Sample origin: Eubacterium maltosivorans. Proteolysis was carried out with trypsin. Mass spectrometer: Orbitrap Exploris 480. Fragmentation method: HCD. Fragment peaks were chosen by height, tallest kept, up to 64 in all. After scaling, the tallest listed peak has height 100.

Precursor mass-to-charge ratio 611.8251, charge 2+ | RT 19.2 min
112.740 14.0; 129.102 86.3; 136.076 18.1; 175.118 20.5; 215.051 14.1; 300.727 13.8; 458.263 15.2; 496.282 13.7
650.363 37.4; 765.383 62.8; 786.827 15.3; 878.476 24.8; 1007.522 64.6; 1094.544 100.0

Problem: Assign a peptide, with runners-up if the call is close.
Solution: KSELDAYLQR
Match confidence: confident, 99%
Alternative assignments: none

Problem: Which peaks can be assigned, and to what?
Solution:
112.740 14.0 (n/a); 129.102 86.3 (n/a); 136.076 18.1 (imm Y); 175.118 20.5 (y1); 215.051 14.1 (n/a); 300.727 13.8 (n/a); 458.263 15.2 (b4); 496.282 13.7 (n/a)
650.363 37.4 (y5); 765.383 62.8 (y6); 786.827 15.3 (n/a); 878.476 24.8 (y7); 1007.522 64.6 (y8); 1094.544 100.0 (y9)

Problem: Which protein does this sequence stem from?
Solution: Threonine--tRNA ligase (thrS, A0A4P9C758), residues 224 to 233.